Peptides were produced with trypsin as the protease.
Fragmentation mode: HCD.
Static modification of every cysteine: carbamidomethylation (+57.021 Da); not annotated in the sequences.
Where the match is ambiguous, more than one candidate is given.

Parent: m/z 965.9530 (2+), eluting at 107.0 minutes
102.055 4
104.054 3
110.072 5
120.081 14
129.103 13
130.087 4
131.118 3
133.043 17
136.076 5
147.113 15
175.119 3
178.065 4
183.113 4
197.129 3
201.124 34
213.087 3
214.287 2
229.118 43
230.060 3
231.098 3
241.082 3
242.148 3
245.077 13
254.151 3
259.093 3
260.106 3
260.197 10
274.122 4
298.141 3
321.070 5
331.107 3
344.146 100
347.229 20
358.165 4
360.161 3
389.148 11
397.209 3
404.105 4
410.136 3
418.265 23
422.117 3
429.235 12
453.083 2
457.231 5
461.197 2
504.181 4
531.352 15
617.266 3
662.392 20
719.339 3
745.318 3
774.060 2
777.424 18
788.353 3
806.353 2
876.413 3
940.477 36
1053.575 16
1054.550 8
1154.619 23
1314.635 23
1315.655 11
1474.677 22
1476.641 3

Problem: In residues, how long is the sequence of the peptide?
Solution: The peptide has 16 residues.

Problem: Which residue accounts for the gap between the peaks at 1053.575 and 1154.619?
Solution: The interval measures 101.044 and matches threonine (T), residue mass 101.048.

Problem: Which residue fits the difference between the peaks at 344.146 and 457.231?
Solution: The gap equals 113.085 and corresponds to leucine or isoleucine (L/I), which has a residue mass of 113.084.

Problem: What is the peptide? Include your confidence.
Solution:
- VEDLCCTLYDMLASIK, probability 0.99

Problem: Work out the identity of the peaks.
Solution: 102.055: imm E | 104.054: imm M | 129.103: y1-H2O | 130.087: y1-NH3 | 133.043: imm C(cam) | 136.076: imm Y | 147.113: y1 | 201.124: a2 | 229.118: b2 | 245.077: ED internal | 260.197: y2 | 274.122: LC internal | 321.070: CC internal | 344.146: b3 | 347.229: y3 | 360.161: DML internal | 389.148: DLC internal | 404.105: CCT-H2O internal | 410.136: YDM internal | 418.265: y4 | 422.117: CCT internal | 429.235: a4 | 457.231: b4 | 531.352: y5 | 617.266: b5 | 662.392: y6 | 777.424: y7 | 940.477: y8 | 1053.575: y9 | 1154.619: y10 | 1314.635: y11 | 1474.677: y12